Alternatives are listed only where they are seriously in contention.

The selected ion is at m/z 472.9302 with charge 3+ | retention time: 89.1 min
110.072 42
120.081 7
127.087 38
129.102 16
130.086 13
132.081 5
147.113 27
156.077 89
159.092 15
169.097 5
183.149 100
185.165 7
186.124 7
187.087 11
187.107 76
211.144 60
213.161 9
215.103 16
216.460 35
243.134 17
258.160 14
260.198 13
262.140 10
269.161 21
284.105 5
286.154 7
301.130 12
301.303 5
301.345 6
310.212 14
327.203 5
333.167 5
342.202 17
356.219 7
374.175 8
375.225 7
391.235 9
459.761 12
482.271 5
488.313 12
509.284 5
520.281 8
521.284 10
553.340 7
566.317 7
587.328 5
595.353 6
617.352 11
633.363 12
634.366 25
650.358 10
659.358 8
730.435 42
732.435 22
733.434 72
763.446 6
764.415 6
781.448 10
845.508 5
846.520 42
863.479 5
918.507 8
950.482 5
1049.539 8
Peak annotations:
y1 +H	156.08
y2 +L	269.16
y4 +NV	482.27
y5 +L	595.35
y7 +SV	781.45
y7²⁺	391.24
y8 +H	918.51
y8²⁺	459.76
y10²⁺ +NV	566.32
y11²⁺ +W	659.36
b2 +VW	286.15
b9	1049.54
y7-H2O	763.45
y11-H2O²⁺	650.36
a2	258.16
int VLN	327.20
imm. H	110.07
imm. W	159.09
ID: VWNVHSVLNVLH, probability 0.99
Precursor error: +1.0 ppm
Matched intensity: 25%
Bonds covered: 9 of 11
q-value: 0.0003
From protein: Eukaryotic translation initiation factor 3 subunit L (Eif3l, Q8QZY1)
Specificity: one end was not made by the enzyme
Order taken from the database: N3-V4, S6-V7

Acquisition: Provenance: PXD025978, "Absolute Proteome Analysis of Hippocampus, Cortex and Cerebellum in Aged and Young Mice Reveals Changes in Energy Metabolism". The biological material was derived from Mus musculus. The sample: strain: C57BL/10J; extract: SDS lysate, MED FASP LysC and trypsin digest. Protease used: trypsin. The spectra come from Q Exactive HF, and fragmentation was by HCD.